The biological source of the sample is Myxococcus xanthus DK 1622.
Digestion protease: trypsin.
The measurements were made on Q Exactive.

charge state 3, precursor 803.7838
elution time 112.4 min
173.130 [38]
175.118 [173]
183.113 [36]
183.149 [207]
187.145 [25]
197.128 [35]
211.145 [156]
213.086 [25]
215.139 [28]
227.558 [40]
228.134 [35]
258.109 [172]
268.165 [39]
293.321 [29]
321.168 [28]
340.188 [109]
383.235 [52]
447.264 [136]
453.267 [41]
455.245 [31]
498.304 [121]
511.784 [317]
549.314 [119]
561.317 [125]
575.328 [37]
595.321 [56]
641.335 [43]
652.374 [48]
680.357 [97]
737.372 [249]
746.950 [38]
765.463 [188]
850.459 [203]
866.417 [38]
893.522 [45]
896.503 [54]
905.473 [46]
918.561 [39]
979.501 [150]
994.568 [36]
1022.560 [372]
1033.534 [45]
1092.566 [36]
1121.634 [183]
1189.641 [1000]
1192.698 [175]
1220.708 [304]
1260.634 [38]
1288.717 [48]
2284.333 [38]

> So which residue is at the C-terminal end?
R (arginine).

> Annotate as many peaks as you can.
y1 +R 175.118; y5 549.314; y6 +M 680.357; y7 +G 737.372; y8 +L 850.459; y9 +E 979.501; y11 +PL 1189.641; y11++ 595.321; y12 +V 1288.717; b4 498.304; b6 +PG 652.374; b7 +I 765.463; b7++ 383.235; b8 +Q 893.522; b8++ 447.264; b9 +E 1022.560; b9++ 511.784; b10 +V 1121.634; b10++ 561.317; b11 +V 1220.708; a9 994.568; a11 1192.698; LP-CO internal 183.149; VP internal 197.128; LP internal 211.145; GAV internal 228.134; QE internal 258.109; LPG internal 268.165; PLE internal 340.188; PLEL internal 453.267; PLELGM internal 641.335

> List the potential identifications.
LRDLPGIQEVVPLELGMGAVFR - 99%

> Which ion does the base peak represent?
The ion y11 accounts for m/z 1189.641: the last 11 residues (PLELGMGAVFR), charge 1+.